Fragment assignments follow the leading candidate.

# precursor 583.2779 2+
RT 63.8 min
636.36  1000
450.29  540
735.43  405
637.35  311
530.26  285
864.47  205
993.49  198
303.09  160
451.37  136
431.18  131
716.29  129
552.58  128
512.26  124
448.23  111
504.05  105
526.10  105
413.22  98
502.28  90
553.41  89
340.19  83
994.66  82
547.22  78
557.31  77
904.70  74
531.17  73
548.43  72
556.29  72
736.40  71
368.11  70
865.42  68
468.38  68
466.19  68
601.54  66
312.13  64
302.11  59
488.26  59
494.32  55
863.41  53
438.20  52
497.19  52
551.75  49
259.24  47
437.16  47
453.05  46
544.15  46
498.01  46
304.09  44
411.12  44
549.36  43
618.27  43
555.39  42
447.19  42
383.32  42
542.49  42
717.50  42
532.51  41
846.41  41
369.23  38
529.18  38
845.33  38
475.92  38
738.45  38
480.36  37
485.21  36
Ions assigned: 303.09: y3, 450.29: y4, 636.36: y6, 735.43: y7, 864.47: y8, 993.49: y9, 302.11: b3, 431.18: b4, 530.26: b5, 716.29: b7, 863.41: b8, 547.22: y5-18, 618.27: y6-18, 413.22: b4-18, 512.26: b5-18, 845.33: b8-18, 502.28: a5, 451.37: y4 iso1, 531.17: b5 iso1, 637.35: y6 iso1, 736.40: y7 iso1, 865.42: y8 iso1, 994.66: y9 iso1
Candidate peptides:
1. TAEEVADFGAR (confidence 0.99)
Mods: none
Theoretical neutral mass: 1164.5411 Da
Cleavages seen: 6 of 10
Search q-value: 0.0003

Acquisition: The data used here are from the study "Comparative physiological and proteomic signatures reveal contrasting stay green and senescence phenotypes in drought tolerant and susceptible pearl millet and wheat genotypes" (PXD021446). The study covers Triticum aestivum and [Pennisetum] glaucum subsp. monodii. Sample conditions: extract: total protein, SDS-PAGE pre-fractionated, in-gel tryptic digest. The digest was prepared with trypsin. Instrument: LTQ Orbitrap Elite (fragmentation by CID). Expect fragment mass errors of up to 0.5 m/z.